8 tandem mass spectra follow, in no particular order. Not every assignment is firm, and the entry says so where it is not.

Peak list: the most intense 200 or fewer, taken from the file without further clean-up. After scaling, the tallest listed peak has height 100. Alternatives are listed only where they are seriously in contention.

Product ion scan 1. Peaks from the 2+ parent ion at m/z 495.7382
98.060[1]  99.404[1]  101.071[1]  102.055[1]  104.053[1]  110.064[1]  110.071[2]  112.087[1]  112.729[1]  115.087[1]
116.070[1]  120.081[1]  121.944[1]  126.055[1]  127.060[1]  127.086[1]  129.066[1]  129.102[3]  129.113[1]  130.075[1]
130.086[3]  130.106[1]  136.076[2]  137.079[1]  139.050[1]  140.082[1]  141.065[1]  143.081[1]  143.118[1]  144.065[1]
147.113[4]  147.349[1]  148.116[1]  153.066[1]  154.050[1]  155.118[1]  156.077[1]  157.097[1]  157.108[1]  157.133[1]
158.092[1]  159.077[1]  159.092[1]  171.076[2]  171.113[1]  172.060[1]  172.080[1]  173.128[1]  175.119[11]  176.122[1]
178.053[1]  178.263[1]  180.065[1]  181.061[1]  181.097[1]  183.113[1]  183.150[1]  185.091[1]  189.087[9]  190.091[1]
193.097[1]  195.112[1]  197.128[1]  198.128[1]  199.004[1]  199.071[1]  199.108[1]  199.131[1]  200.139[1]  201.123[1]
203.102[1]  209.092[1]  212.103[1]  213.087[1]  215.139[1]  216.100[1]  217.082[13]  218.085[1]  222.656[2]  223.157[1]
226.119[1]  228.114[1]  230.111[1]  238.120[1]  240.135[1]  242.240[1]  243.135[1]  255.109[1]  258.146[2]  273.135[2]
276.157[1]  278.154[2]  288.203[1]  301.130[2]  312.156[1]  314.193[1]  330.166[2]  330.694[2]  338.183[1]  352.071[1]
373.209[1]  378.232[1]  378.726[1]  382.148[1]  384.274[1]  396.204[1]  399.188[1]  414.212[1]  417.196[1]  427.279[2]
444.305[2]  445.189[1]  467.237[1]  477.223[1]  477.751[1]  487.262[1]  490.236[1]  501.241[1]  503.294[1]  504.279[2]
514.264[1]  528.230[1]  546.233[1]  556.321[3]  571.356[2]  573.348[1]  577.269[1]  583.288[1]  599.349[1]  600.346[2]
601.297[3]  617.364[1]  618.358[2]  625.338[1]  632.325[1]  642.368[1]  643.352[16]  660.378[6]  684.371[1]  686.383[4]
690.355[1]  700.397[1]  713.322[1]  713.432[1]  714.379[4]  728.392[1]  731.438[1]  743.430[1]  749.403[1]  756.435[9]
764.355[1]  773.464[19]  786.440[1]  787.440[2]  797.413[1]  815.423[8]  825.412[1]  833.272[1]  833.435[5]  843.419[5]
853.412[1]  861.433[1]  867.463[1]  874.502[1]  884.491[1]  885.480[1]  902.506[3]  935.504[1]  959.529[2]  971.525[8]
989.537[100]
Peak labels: 147.113 y1, 278.154 y2, 490.236 y4, 577.269 y5, 690.355 y6, 853.412 y7, 301.130 b2, 414.212 b3, 501.241 b4, 713.322 b6, 129.102 y1-H2O, 130.086 y1-NH3, 396.204 b3-H2O, 273.135 a2, 104.053 imm(M), 110.071 imm(H), 136.076 imm(Y), 137.079 imm(Y) iso1, 148.116 y1 iso1
Peptide call: HYISPDMK, probability 70%

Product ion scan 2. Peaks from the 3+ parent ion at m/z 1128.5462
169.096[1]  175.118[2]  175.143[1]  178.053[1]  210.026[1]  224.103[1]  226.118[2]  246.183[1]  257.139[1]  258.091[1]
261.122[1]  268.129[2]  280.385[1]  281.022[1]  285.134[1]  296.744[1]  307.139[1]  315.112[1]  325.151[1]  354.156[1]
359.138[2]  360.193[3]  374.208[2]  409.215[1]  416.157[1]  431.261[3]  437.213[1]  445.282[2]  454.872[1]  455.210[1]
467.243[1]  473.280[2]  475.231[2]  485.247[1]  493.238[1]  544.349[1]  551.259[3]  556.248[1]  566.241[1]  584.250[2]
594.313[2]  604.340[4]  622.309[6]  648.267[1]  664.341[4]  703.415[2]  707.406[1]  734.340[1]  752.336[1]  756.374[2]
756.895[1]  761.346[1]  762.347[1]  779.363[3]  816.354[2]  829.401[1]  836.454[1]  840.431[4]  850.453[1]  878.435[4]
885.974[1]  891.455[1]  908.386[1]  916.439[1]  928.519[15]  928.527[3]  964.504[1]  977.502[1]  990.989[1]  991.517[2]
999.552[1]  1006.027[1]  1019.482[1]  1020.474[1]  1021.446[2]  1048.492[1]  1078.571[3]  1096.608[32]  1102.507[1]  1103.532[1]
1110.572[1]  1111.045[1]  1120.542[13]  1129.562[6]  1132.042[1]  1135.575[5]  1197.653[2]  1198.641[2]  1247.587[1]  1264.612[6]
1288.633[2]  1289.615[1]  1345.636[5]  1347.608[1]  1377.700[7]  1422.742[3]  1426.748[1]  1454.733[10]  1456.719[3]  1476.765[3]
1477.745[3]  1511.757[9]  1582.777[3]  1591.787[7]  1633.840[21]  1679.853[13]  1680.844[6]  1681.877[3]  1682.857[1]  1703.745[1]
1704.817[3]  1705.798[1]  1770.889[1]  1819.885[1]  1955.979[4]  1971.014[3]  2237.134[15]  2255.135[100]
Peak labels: 175.118 y1, 604.340 y5, 703.415 y6, 928.519 y8, 999.552 y9, 1096.608 y10, 1197.653 y11, 1454.733 y13, 1511.757 y14, 756.374 y14(2+), 1582.777 y15, 1679.853 y16, 840.431 y16(2+), 1132.042 y22(2+), 360.193 b3, 473.280 b4, 1019.482 b9, 1120.542 b10, 1288.633 b12, 1345.636 b13, 1703.745 b16, 1102.507 b10-H2O, 445.282 a4, 226.118 int. PAG, 315.112 int. GPC(+57.02), 359.138 int. C(+57.02)TP, 374.208 int. PYI, 416.157 int. GPC(+57.02)T, 584.250 int. PAGPC(+57.02)T, 648.267 int. PSTTC(+57.02)T, 1680.844 y16 iso1
Peptide call: VPYIPSTTC(+57.02)TPAGPC(+57.02)TPAGPC(+57.02)TPAPQVSTQIR picked at isotope +1, probability 99%
Monoisotopic mass: 3381.6156 Da
Species: Mus musculus

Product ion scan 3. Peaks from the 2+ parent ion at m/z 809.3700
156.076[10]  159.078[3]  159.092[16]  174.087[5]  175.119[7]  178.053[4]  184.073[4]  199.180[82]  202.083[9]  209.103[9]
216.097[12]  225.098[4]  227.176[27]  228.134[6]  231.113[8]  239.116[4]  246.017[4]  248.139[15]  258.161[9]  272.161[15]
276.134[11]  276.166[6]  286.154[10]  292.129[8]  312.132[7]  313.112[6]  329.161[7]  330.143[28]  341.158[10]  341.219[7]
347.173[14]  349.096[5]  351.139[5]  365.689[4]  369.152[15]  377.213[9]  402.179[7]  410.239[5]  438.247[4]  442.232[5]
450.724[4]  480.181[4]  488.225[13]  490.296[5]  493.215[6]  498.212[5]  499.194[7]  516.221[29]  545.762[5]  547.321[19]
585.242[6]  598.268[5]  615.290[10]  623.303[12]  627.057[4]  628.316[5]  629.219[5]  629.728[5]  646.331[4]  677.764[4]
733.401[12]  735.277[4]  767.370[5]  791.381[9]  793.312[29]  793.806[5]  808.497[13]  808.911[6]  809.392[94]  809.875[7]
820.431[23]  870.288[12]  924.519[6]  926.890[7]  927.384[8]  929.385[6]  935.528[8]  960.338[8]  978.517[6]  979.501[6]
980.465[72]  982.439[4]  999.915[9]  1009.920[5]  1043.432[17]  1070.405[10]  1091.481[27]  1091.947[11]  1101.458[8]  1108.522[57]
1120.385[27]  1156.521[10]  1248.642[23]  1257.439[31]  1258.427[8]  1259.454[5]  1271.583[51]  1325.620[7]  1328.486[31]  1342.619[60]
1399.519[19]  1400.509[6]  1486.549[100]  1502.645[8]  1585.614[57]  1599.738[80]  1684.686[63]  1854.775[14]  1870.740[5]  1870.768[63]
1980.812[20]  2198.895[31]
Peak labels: 175.119 y1, 276.166 y2, 377.213 y3, 490.296 y4, 547.321 y5, 733.401 y6, 820.431 y7, 980.465 y8, 1108.522 y9, 1271.583 y10, 1342.619 y11, 276.134 b2, 347.173 b3, 258.161 y2-H2O, 1091.481 y9-NH3, 545.762 y9-H2O(2+), 329.161 b3-H2O, 330.143 b3-NH3, 493.215 b4-NH3, 248.139 a2, 272.161 int. GLT, 159.092 imm(W)
Peptide call: QFAYQC(+57.02)SWGLTTR, probability 90%
Monoisotopic mass: 1616.7406 Da
Species: Mus musculus

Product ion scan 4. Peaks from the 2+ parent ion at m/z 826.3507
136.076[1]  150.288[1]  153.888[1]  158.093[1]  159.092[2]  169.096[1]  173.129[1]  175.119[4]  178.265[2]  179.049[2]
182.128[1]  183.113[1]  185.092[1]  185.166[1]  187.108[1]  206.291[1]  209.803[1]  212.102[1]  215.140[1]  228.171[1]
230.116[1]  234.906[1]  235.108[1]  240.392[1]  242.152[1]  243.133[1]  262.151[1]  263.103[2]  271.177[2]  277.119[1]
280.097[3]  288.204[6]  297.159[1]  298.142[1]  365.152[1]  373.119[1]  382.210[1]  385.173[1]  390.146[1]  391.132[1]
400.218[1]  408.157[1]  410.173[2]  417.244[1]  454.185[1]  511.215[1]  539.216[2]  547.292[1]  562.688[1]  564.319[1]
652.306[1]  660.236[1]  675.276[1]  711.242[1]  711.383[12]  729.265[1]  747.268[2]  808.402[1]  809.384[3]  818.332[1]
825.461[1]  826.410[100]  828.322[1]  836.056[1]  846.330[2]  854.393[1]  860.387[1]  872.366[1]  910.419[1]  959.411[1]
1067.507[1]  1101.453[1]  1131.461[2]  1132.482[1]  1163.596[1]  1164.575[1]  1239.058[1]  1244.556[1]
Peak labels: 179.049 y1, 280.097 y2, 408.157 y3, 185.092 b2, 385.173 b4, 747.268 b7, 846.330 b8, 959.411 b9, 1131.461 b11, 1244.556 b12, 390.146 y3-H2O, 391.132 y3-NH3, 675.276 y6-H2O, 454.185 b5-H2O, 729.265 b7-H2O, 828.322 b8-H2O, 818.332 a8, 298.142 int. PAE
Peptide call: SPAESC(+57.02)DVLGDIQTC(+57.02), probability 99%
Monoisotopic mass: 1650.6865 Da
Species: Mus musculus

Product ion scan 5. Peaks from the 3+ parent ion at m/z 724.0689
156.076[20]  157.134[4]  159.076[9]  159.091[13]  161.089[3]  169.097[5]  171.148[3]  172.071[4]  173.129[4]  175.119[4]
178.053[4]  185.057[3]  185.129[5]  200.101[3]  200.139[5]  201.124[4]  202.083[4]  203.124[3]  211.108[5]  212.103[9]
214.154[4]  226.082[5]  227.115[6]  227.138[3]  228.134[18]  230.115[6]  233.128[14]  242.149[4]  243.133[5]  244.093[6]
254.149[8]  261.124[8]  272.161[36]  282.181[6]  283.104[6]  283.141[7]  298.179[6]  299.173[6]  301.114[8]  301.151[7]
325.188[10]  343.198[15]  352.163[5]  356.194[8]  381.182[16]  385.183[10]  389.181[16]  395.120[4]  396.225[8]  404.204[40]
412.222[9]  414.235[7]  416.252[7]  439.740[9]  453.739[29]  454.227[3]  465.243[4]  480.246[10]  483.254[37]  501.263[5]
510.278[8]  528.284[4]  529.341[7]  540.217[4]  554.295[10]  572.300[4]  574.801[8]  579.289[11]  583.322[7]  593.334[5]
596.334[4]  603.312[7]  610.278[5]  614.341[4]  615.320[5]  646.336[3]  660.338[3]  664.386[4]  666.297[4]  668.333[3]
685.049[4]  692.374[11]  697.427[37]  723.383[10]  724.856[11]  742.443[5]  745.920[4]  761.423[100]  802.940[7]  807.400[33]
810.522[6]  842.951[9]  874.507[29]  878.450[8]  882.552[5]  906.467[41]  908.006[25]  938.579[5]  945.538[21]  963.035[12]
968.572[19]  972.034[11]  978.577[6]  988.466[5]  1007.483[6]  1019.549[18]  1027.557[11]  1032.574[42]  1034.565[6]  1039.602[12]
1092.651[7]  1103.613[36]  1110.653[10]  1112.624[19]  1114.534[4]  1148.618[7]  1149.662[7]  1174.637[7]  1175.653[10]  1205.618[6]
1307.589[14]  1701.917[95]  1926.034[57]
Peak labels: 175.119 y1, 529.341 y4, 938.579 y8, 1092.651 y10, 1149.662 y11, 745.920 y13(2+), 802.940 y14(2+), 1701.917 y15, 908.006 y16(2+), 972.034 y17(2+), 228.134 b2, 356.194 b3, 978.577 y9-NH3, 842.951 y15-NH3(2+), 1926.034 y17-NH3, 1027.557 y18-NH3(2+), 211.108 b2-NH3, 200.139 a2, 212.103 int. GPG, 254.149 int. GPV, 325.188 int. LPN, 465.243 int. PGPVN
Peptide call: VQQLPNH(+57.02)FGPGPVNVILQR, probability 70%

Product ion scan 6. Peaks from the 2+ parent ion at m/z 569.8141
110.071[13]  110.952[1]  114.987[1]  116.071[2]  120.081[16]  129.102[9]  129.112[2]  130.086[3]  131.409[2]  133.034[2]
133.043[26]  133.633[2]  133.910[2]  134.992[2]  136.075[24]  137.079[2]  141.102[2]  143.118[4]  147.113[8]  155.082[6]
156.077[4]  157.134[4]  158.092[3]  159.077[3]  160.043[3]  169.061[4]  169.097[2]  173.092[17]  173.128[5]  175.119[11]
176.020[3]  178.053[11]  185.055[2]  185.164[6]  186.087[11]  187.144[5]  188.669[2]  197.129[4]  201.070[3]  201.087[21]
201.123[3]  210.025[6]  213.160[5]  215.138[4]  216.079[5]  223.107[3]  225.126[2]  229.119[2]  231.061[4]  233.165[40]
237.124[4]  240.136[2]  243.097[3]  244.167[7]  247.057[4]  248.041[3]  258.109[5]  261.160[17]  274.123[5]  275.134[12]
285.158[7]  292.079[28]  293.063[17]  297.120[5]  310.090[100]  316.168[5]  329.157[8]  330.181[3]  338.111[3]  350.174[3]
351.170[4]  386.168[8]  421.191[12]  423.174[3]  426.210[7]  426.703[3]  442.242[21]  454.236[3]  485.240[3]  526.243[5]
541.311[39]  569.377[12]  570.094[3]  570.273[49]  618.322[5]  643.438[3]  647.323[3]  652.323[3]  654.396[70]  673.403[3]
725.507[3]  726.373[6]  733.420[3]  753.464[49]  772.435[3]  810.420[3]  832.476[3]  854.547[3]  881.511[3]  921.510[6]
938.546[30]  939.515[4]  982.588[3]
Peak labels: 175.119 y1, 329.157 y3, 442.242 y4, 541.311 y5, 654.396 y6, 753.464 y7, 938.546 y9, 201.087 b2, 258.109 b3, 386.168 b4, 485.240 b5, 158.092 y1-NH3, 921.510 y9-NH3, 173.092 a2, 285.158 int. GQV
Peptide call: AEGQVLVLD(-18.01)GR, probability 90%
Monoisotopic mass: 1137.6142 Da
Species: Mus musculus

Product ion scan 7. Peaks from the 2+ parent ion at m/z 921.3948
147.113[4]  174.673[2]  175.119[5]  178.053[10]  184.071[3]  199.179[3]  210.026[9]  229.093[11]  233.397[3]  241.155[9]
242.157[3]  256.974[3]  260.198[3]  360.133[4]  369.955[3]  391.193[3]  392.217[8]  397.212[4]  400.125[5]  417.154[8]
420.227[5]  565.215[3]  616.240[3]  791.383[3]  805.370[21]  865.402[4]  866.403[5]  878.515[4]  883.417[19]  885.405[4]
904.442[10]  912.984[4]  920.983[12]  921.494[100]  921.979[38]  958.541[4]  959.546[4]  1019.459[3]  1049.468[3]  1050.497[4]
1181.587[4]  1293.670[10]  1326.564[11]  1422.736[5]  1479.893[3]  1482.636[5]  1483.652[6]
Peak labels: 175.119 y1, 391.193 y3, 805.370 y7, 904.442 y8, 1019.459 y9, 1326.564 y11, 1482.636 y13, 229.093 b2, 360.133 b3, 417.154 b4, 400.125 b4-NH3, 1483.652 y13 iso1
Peptide call: (+57.02)-GNMGVC(+57.02)FDVPTSESER, probability 70%

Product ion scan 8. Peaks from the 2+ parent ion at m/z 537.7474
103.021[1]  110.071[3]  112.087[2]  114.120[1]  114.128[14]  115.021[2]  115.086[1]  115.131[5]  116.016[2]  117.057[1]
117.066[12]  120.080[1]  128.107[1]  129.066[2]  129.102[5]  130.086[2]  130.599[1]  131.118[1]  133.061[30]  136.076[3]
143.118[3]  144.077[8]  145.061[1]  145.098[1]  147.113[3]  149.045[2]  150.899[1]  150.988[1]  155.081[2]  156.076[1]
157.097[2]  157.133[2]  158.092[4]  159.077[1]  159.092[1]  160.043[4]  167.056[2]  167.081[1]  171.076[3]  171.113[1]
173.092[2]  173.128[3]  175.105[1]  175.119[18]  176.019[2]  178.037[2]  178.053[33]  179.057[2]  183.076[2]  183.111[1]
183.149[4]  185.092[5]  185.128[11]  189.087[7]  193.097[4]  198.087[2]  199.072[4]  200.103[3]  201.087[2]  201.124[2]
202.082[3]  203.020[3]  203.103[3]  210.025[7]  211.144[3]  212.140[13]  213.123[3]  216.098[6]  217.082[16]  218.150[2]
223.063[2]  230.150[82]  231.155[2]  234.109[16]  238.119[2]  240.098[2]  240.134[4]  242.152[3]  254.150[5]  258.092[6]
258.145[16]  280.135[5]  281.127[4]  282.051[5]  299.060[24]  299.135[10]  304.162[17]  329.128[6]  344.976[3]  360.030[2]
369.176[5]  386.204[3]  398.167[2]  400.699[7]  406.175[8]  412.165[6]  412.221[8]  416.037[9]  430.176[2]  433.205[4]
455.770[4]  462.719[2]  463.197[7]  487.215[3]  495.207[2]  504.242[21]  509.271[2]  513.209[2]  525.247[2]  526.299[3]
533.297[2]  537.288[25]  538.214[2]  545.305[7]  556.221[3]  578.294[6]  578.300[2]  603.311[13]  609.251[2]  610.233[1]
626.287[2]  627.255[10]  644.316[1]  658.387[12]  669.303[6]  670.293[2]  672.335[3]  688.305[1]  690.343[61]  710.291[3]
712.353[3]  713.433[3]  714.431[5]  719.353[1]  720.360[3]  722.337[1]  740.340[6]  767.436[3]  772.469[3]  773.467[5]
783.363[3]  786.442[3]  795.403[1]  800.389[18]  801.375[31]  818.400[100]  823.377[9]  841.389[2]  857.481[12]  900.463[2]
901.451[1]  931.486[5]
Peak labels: 133.061 y1, 234.109 y2, 211.144 b2, 412.221 b4, 509.271 b5, 669.303 b6, 740.340 b7, 841.389 b8, 216.098 y2-H2O, 217.082 y2-NH3, 823.377 b8-H2O, 183.149 a2
Peptide call: LPSNPC(+57.02)ATTN, probability 90%
Monoisotopic mass: 1073.4812 Da

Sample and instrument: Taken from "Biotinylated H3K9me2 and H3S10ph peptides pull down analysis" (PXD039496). The origin of the sample is Mus musculus. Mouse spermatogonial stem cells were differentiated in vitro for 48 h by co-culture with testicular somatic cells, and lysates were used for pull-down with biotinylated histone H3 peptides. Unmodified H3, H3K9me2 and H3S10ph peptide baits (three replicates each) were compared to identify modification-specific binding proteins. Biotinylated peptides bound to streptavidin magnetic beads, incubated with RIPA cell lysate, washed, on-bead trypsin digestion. Digest: trypsin. Data acquired on Orbitrap Fusion Lumos. The peak lists were processed by MaxQuant, which moves fragments of known charge to their 1+ m/z.